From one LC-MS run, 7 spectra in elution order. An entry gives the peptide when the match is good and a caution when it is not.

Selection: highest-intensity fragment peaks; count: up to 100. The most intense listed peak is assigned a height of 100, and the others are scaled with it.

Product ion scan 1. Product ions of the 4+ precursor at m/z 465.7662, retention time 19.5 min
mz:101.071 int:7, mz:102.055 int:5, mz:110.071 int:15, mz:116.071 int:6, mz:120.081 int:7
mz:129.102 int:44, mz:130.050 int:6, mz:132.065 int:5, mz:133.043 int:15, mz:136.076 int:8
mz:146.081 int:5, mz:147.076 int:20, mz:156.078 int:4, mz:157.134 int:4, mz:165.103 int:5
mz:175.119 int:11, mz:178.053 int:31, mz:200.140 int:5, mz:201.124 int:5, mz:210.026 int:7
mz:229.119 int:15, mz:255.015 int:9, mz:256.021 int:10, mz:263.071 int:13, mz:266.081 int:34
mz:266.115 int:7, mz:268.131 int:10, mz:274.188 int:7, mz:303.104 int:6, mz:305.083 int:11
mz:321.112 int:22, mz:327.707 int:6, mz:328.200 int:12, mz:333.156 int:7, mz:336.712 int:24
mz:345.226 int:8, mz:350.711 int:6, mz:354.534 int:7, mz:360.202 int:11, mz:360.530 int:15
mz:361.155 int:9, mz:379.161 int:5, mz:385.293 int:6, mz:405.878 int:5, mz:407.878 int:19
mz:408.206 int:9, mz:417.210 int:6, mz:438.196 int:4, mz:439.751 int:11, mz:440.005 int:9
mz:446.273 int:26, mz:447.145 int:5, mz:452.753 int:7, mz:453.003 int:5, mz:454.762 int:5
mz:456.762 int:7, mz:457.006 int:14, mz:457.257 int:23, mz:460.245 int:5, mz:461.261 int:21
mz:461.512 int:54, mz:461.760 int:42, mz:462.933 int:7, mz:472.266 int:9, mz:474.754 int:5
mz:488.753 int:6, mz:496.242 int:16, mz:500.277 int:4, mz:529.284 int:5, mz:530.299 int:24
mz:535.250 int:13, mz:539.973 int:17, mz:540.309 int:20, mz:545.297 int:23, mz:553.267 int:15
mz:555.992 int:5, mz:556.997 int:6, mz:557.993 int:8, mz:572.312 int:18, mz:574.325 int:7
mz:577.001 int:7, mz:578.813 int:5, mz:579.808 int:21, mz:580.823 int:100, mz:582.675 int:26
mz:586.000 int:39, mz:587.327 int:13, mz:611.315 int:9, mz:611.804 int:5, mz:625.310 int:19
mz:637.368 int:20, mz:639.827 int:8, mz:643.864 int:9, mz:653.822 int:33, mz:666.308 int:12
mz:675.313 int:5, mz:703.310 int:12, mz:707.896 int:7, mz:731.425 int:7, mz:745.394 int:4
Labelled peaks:
ion	m/z
y1 +R	175.119
y2 +V	274.188
y3 +A	345.226
y4 +T	446.273
y5 +Q	574.325
y9^2	530.299
y10^2 +T	580.823
y11^2 +I	637.368
y14^3 +RST	539.973
y15^3 +K	582.675
b5	587.327
b6^2 +I	350.711
b11^2	643.864
b12^2 +Q	707.896
b12^3	472.266
y3-NH3	328.200
y10-NH3^2	572.312
b10-NH3^2	578.813
precursor-H2O^4	461.261
precursor-NH3^4	461.512
immonium Q	101.071
immonium E	102.055
precursor-NH3^4 isotope	461.760
y14^3 isotope	540.309
Best hit: NKRSTITSREIQTAVR
Probability: 99%
Next best: none

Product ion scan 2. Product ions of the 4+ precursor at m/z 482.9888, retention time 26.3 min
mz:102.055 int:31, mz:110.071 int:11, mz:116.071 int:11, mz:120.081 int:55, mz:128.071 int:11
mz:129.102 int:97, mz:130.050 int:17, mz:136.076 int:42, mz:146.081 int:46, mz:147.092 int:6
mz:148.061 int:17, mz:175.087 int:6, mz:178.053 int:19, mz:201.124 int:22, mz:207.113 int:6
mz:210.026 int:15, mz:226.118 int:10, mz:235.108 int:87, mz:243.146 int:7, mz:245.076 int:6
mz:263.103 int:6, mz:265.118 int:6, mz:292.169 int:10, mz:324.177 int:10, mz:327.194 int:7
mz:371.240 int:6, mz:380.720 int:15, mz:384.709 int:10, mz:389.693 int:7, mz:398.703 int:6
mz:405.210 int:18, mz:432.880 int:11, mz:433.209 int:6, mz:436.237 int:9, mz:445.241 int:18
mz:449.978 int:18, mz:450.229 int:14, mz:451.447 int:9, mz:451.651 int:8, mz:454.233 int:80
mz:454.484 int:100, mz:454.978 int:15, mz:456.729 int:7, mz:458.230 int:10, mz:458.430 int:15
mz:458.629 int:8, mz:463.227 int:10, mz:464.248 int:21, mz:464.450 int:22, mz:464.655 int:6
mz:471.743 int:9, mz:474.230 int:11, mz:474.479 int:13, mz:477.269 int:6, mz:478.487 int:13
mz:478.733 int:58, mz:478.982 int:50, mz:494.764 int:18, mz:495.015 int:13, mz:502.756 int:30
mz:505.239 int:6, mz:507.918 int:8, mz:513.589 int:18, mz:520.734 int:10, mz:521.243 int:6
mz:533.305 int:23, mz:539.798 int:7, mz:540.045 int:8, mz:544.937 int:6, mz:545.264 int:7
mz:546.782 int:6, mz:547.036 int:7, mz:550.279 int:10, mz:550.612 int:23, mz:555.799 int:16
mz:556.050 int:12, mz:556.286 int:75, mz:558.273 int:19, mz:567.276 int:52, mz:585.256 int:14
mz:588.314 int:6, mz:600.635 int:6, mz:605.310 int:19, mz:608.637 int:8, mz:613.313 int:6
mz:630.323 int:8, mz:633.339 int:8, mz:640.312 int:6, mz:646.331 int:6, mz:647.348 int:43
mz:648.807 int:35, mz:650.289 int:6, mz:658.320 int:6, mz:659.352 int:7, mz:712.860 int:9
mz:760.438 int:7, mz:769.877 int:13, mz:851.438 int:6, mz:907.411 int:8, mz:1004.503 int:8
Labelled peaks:
ion	m/z
y1 +E	148.061
y3 +RT	405.210
y4 +K	533.305
y5 +N	647.348
y5^2	324.177
y6 +I	760.438
y6^2	380.720
y7^2 +E	445.241
y8 +D	1004.503
y8^2	502.756
y9^2 +E	567.276
y10^2 +Y	648.807
y10^3	432.880
y11^2 +K	712.860
y12^2 +N	769.877
y12^3	513.589
y13^3 +K	556.286
y14^3 +F	605.310
y14^4	454.233
b2 +DF	263.103
b4 +KN	505.239
b5 +K	633.339
b6^2 +Y	398.703
b7^2 +E	463.227
b8^2 +D	520.734
b9^2 +E	585.256
y1-H2O	130.050
y5-NH3	630.323
y7-H2O^2	436.237
y9-H2O^2	558.273
a2	235.108
precursor-H2O^4	478.487
precursor-NH3^4	478.733
internal KN	243.146
internal ED	245.076
internal KY	292.169
internal KNK	371.240
immonium E	102.055
immonium F	120.081
immonium Y	136.076
y14^4 isotope	454.484
precursor-NH3^4 isotope	478.982
Best hit: DFKNKYEDEINKRTE
Probability: 99%
Next best: none

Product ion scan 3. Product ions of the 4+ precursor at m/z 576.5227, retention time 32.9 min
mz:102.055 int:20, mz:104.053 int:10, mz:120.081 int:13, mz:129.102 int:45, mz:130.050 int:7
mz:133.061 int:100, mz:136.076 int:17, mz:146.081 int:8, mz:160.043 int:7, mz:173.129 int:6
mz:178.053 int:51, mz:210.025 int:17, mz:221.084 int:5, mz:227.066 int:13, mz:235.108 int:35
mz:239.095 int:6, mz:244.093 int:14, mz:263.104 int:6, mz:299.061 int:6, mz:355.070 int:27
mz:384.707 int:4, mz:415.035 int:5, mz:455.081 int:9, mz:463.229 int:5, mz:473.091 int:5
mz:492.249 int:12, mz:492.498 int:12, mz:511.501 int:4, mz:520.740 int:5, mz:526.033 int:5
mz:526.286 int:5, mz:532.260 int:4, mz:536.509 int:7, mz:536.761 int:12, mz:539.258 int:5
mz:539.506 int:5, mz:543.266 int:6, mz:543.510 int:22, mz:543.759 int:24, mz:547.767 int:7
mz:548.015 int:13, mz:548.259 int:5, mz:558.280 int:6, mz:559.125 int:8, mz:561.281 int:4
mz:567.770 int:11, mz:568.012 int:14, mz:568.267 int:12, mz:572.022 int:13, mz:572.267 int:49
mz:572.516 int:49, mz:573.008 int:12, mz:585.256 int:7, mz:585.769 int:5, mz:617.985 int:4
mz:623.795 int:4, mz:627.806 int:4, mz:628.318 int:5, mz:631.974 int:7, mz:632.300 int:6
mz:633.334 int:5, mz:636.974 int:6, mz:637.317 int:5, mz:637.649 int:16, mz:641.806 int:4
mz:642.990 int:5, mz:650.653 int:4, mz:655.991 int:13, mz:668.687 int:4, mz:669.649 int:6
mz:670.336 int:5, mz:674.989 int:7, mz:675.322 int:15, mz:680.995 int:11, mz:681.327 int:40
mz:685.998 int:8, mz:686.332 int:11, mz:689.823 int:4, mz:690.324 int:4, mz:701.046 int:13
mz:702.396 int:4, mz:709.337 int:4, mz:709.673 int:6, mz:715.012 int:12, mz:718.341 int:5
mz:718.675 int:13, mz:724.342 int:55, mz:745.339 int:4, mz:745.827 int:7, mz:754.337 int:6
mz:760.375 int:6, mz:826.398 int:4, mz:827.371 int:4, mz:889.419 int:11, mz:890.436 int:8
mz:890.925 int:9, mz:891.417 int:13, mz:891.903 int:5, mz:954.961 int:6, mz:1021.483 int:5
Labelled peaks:
ion	m/z
y1 +N	133.061
y8	1021.483
y10^2 +EI	632.300
y11^2 +D	689.823
y12^2 +E	754.337
y16^3	680.995
y17^4 +F	547.767
b2 +DF	263.104
b5 +KNK	633.334
b7^2 +YE	463.229
b8^2 +D	520.740
b9^2 +E	585.256
b10^2 +I	641.806
b15^3	637.649
b16^3 +M	681.327
b17^3 +E	724.342
y2-H2O	244.093
y7-H2O	889.419
y10-NH3^2	623.795
y12-H2O^2	745.339
y12-NH3^2	745.827
y13-NH3^2	827.371
y14-H2O^2	890.925
y14-NH3^2	891.417
a2	235.108
precursor-H2O^4	572.022
precursor-NH3^4	572.267
immonium E	102.055
immonium M	104.053
immonium F	120.081
immonium Y	136.076
y17^4 isotope	548.015
precursor-NH3^4 isotope	572.516
y11^2 isotope	690.324
Best hit: DFKNKYEDEINKRTEMEN
Probability: 99%
Next best: none

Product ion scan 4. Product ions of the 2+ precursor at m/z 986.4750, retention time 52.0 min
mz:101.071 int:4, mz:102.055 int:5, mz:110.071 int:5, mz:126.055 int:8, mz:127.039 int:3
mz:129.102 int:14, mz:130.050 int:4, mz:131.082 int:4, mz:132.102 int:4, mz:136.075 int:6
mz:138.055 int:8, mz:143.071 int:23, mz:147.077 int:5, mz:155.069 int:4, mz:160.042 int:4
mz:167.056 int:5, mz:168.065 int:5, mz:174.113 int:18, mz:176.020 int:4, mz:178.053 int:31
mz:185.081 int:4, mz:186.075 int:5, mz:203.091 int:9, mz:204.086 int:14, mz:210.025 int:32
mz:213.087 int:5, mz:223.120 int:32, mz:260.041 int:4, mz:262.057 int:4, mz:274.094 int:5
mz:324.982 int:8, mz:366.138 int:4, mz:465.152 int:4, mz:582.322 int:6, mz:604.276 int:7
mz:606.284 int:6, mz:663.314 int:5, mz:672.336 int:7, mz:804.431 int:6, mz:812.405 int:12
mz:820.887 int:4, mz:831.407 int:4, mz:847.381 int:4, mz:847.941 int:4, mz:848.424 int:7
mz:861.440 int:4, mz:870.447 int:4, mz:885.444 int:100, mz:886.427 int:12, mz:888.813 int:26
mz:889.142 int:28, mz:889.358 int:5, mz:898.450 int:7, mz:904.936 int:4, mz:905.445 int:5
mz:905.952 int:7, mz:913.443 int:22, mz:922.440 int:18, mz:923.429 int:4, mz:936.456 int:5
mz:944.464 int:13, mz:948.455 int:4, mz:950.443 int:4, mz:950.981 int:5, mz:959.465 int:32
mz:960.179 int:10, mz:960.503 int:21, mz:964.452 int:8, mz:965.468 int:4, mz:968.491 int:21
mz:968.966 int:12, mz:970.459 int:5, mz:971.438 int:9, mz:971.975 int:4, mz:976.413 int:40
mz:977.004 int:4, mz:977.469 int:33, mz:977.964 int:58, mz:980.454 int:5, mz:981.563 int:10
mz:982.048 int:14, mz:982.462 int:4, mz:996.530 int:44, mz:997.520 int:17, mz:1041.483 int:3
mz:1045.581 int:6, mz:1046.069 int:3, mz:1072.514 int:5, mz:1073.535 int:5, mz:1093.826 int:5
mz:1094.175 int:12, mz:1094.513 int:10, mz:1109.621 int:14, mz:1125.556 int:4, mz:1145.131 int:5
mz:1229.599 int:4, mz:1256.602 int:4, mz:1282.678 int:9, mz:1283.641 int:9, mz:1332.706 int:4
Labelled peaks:
ion	m/z
y1 +Q	147.077
y5	672.336
y8 +PRA	996.530
y9 +E	1125.556
y10 +M	1256.602
y15^2	885.444
b8	847.381
b9 +E	976.413
b16^2	913.443
y1-NH3	130.050
b11-H2O^2	606.284
b16-NH3^2	904.936
precursor-H2O^2	977.469
precursor-NH3^2	977.964
immonium Q	101.071
immonium E	102.055
b16-NH3^2 isotope	905.445
b16-NH3^2 2nd isotope	905.952
Best hit: SDAASQRMEPRAPWIEQ
Probability: 55%
Next best: anything else [45%]

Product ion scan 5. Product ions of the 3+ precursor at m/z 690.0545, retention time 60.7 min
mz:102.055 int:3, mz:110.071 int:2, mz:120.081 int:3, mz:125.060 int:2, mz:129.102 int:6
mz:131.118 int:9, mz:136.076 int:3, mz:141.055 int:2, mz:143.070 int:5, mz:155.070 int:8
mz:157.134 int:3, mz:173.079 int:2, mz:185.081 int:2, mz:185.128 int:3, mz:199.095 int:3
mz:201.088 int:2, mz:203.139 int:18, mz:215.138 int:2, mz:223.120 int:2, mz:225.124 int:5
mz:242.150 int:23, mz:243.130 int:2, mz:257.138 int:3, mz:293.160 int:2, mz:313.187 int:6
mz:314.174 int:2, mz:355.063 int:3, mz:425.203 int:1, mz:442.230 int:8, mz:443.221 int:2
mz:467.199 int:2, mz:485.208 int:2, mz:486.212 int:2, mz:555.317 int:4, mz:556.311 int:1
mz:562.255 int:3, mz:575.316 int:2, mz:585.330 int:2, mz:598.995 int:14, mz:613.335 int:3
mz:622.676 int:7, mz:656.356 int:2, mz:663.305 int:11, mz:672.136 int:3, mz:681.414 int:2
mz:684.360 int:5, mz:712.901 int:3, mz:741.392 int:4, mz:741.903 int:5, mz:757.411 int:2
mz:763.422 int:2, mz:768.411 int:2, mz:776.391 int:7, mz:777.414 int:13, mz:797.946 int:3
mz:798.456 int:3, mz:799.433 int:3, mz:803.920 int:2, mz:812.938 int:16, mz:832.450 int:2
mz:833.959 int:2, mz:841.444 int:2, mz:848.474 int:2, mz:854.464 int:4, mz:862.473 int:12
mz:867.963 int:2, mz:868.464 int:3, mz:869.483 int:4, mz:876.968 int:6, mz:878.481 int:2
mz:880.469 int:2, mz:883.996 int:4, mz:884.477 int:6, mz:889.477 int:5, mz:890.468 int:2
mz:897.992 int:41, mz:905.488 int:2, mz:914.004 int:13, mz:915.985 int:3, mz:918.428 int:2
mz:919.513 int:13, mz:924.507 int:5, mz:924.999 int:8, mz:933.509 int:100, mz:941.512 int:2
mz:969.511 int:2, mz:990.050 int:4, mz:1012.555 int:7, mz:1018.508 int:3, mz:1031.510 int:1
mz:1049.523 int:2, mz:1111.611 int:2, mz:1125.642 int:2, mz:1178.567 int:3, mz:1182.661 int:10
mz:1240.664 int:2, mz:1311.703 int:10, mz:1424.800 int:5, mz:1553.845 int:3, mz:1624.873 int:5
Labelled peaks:
ion	m/z
y2 +IA	203.139
y17^2	878.481
y18^2 +A	914.004
b2 +LQ	242.150
b3 +A	313.187
b4 +E	442.230
b5 +I	555.317
b6 +E	684.360
b8 +GL	854.464
b15^2	797.946
b16^2 +E	862.473
b17^2 +A	897.992
b18^2 +A	933.509
b19^2 +I	990.050
y2-H2O	185.128
y7-H2O	656.356
y9-NH3	884.477
y17-H2O^2	869.483
y18-NH3^2	905.488
y19-NH3^2	969.511
b2-NH3	225.124
b4-NH3	425.203
b11-H2O^2	575.316
b17-NH3^2	889.477
b18-H2O^2	924.507
b18-NH3^2	924.999
internal AE	201.088
internal AEI	314.174
immonium E	102.055
Best hit: LQAEIEGLKGQRASLEAAIA
Probability: 99%
Next best: none

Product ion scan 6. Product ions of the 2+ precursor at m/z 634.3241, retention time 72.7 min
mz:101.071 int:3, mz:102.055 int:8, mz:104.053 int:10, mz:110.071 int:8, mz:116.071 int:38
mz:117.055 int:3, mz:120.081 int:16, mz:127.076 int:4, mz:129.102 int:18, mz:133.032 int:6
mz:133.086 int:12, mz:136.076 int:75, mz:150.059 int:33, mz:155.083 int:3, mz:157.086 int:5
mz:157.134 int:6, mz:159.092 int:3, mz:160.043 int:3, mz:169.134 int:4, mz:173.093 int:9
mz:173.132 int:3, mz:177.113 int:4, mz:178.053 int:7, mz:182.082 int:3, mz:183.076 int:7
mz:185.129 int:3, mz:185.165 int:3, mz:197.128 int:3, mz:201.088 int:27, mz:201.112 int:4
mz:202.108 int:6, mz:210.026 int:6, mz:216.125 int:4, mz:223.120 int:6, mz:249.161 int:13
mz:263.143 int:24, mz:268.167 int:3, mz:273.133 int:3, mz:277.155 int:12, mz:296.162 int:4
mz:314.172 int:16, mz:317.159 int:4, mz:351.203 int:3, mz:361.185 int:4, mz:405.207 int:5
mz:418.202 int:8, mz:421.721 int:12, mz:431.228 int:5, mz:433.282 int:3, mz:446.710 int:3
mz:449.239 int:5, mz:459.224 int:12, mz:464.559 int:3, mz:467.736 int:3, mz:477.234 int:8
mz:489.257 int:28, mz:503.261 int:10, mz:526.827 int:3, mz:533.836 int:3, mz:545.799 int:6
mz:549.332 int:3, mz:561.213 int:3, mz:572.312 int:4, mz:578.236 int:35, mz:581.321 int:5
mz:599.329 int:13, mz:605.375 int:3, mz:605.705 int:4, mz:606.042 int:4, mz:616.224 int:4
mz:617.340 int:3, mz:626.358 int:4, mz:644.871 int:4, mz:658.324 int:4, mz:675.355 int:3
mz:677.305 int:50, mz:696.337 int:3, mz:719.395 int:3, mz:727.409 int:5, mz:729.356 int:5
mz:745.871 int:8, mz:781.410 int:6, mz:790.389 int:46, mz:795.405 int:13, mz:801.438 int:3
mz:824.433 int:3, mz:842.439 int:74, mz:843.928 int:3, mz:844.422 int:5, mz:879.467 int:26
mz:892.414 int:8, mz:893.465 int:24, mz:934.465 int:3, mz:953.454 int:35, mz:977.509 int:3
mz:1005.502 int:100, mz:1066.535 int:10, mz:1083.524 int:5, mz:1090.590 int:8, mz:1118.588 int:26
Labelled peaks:
ion	m/z
y1 +M	150.059
y2 +L	263.143
y9	1083.524
b2 +LA	185.129
b6	626.358
b7 +T	727.409
b8 +D	842.439
b8^2	421.721
b9 +Y	1005.502
b10 +L	1118.588
b8-H2O	824.433
a2	157.134
a9	977.509
a10	1090.590
immonium M	104.053
immonium Y	136.076
Best hit: LAGRDLTDYLM
Probability: 99%
Next best: none

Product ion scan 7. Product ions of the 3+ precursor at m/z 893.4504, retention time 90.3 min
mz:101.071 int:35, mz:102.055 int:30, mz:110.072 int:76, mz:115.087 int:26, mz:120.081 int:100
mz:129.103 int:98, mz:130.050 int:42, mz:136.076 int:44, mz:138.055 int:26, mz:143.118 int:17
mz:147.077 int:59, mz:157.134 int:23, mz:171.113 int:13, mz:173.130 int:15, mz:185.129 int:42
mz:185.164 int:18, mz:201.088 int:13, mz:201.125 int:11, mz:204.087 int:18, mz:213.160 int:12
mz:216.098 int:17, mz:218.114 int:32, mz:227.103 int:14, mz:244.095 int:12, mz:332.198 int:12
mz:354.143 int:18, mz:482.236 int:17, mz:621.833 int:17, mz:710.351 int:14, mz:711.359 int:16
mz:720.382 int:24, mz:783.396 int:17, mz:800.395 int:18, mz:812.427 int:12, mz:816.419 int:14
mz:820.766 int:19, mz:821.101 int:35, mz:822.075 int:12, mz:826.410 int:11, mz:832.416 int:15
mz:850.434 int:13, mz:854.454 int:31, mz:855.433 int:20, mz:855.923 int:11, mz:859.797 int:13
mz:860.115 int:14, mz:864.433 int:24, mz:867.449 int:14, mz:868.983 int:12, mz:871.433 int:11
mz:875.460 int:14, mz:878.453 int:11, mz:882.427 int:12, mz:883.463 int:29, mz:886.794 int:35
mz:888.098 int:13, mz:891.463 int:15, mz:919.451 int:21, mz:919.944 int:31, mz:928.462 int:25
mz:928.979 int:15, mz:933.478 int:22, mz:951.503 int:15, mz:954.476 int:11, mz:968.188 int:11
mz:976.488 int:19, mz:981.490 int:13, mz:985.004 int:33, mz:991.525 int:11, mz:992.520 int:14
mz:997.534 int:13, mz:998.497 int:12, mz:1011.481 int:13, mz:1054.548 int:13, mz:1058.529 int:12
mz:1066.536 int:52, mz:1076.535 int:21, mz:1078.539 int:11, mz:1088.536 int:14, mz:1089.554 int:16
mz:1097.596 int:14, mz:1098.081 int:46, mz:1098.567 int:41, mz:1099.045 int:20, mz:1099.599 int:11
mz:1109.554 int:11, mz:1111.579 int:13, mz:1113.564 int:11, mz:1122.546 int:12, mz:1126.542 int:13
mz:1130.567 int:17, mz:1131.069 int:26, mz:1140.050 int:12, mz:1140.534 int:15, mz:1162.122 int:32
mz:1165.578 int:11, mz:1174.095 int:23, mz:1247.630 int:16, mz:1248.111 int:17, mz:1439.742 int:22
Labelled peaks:
ion	m/z
y12	1439.742
y12^2	720.382
y13^2 +C(cam)	800.395
y14^2 +Q	864.433
y15^2 +Q	928.462
y16^2 +L	985.004
y17^2 +Y	1066.536
y18^2 +Q	1130.567
y19^2 +S	1174.095
y20^2 +F	1247.630
b2 +IA	185.129
b3 +F	332.198
b6 +SQY	710.351
b8 +LQ	951.503
y14-H2O^2	855.433
y14-NH3^2	855.923
y15-H2O^2	919.451
y15-NH3^2	919.944
y16-NH3^2	976.488
y19-NH3^2	1165.578
b8-H2O	933.478
a2	157.134
immonium Q	101.071
immonium E	102.055
immonium H	110.072
immonium F	120.081
immonium Y	136.076
y18^2 isotope	1131.069
Best hit: IAFSQYLQQC(cam)PFDEHVKLVNEL
Probability: 90%
Next best: none

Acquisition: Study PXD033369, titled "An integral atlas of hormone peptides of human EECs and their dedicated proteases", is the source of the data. The sample comes from Homo sapiens. The workflow contained no protease digestion step. Instrument of acquisition: Orbitrap Exploris 480.